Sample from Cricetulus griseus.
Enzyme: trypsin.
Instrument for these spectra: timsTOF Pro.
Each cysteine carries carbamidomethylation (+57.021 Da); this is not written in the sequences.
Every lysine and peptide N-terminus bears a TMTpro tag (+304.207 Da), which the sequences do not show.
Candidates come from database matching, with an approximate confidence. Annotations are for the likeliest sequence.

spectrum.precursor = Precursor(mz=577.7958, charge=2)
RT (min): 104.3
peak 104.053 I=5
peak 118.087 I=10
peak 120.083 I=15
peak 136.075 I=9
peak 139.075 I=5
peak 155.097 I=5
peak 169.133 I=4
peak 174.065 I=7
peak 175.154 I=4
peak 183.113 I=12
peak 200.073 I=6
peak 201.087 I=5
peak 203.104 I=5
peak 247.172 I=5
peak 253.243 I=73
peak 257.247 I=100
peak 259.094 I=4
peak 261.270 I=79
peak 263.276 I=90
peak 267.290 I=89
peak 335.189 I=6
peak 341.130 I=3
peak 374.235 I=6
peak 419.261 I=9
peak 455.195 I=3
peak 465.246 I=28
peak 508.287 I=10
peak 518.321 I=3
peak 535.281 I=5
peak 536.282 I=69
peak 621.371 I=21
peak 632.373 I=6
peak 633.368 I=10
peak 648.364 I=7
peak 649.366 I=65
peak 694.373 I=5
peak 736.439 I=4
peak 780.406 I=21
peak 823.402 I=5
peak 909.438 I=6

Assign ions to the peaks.
536.282 -> b2, 649.366 -> b3, 465.246 -> b1, 621.371 -> a3, 780.406 -> b4, 508.287 -> a2, 118.087 -> y1, 104.053 -> immonium M

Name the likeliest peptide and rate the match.
CALMEQV
Est. probability: 0.98
Alternative assignments: none close

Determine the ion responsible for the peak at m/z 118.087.
m/z 118.087 is assigned as y1, that is, the last residue (V), charge 1+.

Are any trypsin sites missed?
None present.

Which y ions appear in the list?
y1.

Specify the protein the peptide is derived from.
Hsp90 co-chaperone Cdc37 (Cdc37, A0A9J7GWX8), residues 253 to 259; the same sequence is also encoded elsewhere (other genes: 2).